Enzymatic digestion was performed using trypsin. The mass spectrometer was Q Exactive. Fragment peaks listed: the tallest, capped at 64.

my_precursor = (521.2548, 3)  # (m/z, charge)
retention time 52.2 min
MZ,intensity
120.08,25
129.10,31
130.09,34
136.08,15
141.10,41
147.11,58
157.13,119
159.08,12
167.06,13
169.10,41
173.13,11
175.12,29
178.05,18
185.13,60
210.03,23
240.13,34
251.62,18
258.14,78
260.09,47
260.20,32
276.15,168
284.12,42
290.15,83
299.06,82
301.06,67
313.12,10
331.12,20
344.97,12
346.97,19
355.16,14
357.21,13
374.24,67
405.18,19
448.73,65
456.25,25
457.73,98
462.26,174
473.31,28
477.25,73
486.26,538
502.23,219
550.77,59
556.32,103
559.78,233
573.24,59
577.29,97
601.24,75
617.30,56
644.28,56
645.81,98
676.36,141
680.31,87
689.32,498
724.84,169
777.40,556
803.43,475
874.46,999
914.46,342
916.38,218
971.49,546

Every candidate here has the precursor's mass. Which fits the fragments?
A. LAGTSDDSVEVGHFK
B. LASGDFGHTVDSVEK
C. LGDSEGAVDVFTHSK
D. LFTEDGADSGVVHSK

LASGDFGHTVDSVEK, option B.

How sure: almost certain, 99%
Labelled peaks: 147.11: y1, 462.26: y4, 577.29: y5, 676.36: y6, 777.40: y7, 914.46: y8, 457.73: y8^2+, 971.49: y9, 559.78: y10^2+, 617.30: y11^2+, 645.81: y12^2+, 689.32: y13^2+, 724.84: y14^2+, 185.13: b2, 129.10: y1-H2O, 130.09: y1-NH3, 258.14: y2-H2O, 357.21: y3-H2O, 448.73: y8-H2O^2+, 550.77: y10-H2O^2+, 680.31: y13-H2O^2+, 157.13: a2, 159.08: internal-AS, 260.09: internal-SGD, 331.12: internal-ASGD, 120.08: imm(F)